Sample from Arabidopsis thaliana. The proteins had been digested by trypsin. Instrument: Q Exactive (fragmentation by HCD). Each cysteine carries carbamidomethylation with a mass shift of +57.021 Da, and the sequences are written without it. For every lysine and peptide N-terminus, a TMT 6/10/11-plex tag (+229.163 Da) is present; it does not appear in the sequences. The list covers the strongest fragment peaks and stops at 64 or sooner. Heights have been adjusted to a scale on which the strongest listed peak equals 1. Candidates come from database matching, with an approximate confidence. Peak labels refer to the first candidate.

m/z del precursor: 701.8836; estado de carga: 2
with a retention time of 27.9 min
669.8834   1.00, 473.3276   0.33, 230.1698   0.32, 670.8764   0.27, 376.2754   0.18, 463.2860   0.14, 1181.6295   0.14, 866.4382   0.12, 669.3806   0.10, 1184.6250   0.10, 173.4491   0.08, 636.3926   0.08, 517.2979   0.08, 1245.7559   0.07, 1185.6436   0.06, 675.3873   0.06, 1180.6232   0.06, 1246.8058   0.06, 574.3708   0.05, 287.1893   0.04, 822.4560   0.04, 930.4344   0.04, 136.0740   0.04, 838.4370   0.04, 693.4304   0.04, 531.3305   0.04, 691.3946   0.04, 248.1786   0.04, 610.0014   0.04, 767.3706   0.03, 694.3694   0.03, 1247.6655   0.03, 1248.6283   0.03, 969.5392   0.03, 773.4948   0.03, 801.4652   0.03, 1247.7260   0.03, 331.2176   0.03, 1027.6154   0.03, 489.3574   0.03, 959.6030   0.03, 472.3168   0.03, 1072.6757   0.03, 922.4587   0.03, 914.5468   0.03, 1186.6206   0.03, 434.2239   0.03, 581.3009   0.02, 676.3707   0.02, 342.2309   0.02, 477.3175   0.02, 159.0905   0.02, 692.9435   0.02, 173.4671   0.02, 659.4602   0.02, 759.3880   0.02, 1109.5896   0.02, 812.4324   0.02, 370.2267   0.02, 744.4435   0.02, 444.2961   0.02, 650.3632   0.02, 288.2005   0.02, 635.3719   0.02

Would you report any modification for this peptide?
Yes, list oxidation on M2.

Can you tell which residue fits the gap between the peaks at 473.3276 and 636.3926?
The interval measures 163.0650 and matches tyrosine (Y), residue mass 163.0633.

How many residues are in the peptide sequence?
A total of 7 residues.

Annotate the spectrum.
y1+ +K 376.2754 | y2+ +P 473.3276 | y3+ +Y 636.3926 | y4+ +W 822.4560 | y5+ +F 969.5392 | b1+ +G 287.1893 | b2+ +M[+15.9949] 434.2239 | b3+ +F 581.3009 | b4+ +W 767.3706 | b5+ +Y 930.4344 | b2-CH4SO+ 370.2267 | b3-CH4SO+ 517.2979 | b5-CH4SO+ 866.4382 | prec-CH4SO++ 669.8834 | Y immonium 136.0740 | W immonium 159.0905 | intact tag 230.1698

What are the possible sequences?
GM[+15.9949]FWYPK (confidence 99%)
Likely co-fragmented peptide: TLSVNGILK [z=2] - y2+ 489.3574 | b3+ 531.3305 | y4+ 659.4602 | b5+ 744.4435 | b6+ 801.4652 | b7+ 914.5468 | y7+ 959.6030